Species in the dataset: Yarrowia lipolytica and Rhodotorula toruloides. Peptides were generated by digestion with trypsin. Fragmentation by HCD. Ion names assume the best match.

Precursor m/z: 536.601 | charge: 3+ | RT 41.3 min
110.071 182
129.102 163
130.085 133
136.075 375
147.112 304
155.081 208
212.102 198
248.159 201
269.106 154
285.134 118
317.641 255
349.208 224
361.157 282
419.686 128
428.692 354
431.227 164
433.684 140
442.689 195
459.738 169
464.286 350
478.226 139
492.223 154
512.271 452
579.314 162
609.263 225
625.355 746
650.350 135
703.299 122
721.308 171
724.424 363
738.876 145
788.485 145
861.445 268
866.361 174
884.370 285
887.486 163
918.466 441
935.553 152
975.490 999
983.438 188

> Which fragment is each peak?
y1 +K	147.112
y2 +T	248.159
y3 +T	349.208
y4 +Y	512.271
y5 +L	625.355
y6 +V	724.424
y7 +Y	887.486
y12++	738.876
b2 +MH	269.106
b5++ +LHD	317.641
b6 +S	721.308
b6++	361.157
b7 +Y	884.370
b7++	442.689
b8 +V	983.438
b8++	492.223
y1-H2O	129.102
y1-NH3	130.085
b6-H2O	703.299
b7-H2O	866.361
b7-H2O++	433.684
immonium H	110.071
immonium Y	136.075

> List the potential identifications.
MHLHDSYVLYTTK 99%

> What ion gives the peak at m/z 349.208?
m/z 349.208 is assigned as y3, that is, the last 3 residues (TTK), charge 1+.